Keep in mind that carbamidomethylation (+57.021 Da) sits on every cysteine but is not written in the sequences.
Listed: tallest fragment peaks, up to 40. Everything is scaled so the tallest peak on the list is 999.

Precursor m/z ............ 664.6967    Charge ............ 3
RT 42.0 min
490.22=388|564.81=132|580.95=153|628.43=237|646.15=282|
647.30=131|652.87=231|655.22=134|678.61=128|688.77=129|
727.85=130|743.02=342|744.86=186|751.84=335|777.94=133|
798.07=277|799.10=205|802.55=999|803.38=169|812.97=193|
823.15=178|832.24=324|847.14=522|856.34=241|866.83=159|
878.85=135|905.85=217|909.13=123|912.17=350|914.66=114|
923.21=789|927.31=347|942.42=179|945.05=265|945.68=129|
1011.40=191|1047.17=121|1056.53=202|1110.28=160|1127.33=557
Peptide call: LNKFLSEISLNDQPFVK
Assignment confidence: 0.90
Close rivals: -
Modified residues: none
Elemental formula: C92H146N22O27
Share of listed intensity explained: 28%
Bond coverage: 6 of 16
Organism: Trichococcus patagoniensis
Order not shown by the fragments: L1-L5, S6-E7, S9-L10, N11-Q13, P14-V16
Labelled peaks:
- y4, 490.22
- y10^2+, 580.95
- b12-H2O^2+, 678.61
- y12^2+, 688.77
- b13^2+, 751.84
- b7, 832.24
- y7, 847.14
- b16^2+, 923.21
- y9, 1047.17

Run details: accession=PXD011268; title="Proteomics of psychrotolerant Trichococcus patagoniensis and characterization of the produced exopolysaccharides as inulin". Organism(s): Trichococcus patagoniensis. Conditions of this sample: strain: DSM 18806T; material: cells; treatment: growth at 30 °C; extract: French press lysate, in-gel tryptic digest; fraction: gel slice c. The sample was digested using trypsin. For these measurements the instrument was LTQ Orbitrap and fragmentation was done by CID. Low-resolution MS/MS; allow 0.5 m/z on fragment masses.